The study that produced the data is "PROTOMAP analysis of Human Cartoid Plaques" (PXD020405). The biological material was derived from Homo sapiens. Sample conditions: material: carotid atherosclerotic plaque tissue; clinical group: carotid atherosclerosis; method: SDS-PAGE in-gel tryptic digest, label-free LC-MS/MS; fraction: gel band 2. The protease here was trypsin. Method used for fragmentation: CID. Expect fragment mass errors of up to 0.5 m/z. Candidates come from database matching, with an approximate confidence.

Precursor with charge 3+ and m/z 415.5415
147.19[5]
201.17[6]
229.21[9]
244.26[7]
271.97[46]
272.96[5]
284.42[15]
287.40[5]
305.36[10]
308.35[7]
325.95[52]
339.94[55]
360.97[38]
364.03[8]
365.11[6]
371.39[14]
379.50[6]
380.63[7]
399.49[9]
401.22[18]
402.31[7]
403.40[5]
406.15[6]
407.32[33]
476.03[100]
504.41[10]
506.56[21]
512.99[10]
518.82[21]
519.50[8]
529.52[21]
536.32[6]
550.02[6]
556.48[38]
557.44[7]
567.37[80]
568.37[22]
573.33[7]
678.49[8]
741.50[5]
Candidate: AHVVPC(pam)FDASK
Confidence: 0.90
Mods: propionamide on C6; Formula: C55H85N15O16S; Monoisotopic mass: 1243.6019 Da; Precursor mass error: +0.6 ppm; Share of listed intensity explained: 42%; Bond coverage: 8 of 10; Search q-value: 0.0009; Protein match: Filamin-A (FLNA, P21333); Order not fixed by the main ion series: A1-H2, F7-D8
Fragment matches: 147.19 y1; 284.42 y5++; 305.36 y3; 308.35 b3; 339.94 b6++; 371.39 y6++; 407.32 b4; 504.41 b5; 506.56 b9++; 518.82 y9++; 550.02 b10++; 567.37 y5; 568.37 y5 M+1; 678.49 b6; 741.50 y6